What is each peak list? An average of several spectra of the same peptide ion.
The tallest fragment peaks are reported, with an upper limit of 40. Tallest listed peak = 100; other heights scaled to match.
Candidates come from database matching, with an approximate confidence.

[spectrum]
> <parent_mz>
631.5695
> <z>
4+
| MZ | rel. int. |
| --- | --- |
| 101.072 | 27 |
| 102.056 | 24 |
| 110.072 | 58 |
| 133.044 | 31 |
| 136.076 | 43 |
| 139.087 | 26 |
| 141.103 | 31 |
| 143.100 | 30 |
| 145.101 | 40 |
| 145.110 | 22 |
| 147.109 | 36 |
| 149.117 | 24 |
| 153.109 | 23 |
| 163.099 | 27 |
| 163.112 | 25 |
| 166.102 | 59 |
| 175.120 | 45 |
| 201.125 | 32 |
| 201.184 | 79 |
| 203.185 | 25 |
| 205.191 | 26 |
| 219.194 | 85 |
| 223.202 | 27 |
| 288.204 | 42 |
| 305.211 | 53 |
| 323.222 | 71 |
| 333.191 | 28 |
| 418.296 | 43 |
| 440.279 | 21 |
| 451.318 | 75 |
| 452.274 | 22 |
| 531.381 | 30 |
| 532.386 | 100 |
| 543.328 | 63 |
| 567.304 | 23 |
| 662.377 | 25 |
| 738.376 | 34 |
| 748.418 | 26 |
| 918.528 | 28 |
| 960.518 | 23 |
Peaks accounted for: {"101.072": "immonium Q", "102.056": "immonium E", "133.044": "immonium C(cam)", "175.120": "y1", "305.211": "tag ion", "333.191": "y3", "543.328": "y5", "567.304": "b2", "738.376": "b4"}
Peptide call: (+304.21)-FDGNAC(+57.02)VLLNNNSEQPIGTR
Estimated probability: 90%
Modified residues: an iTRAQ 8-plex tag on the N-terminus and carbamidomethylation on C6; Calculated mass: 2522.2490 Da; Explained intensity: 21%; Backbone bonds with an ion: 5 of 19; From protein: Large ribosomal subunit protein uL14 (rplN, P0ADY3); Organism: Escherichia coli

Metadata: Source species: Escherichia coli. These are HCD spectra.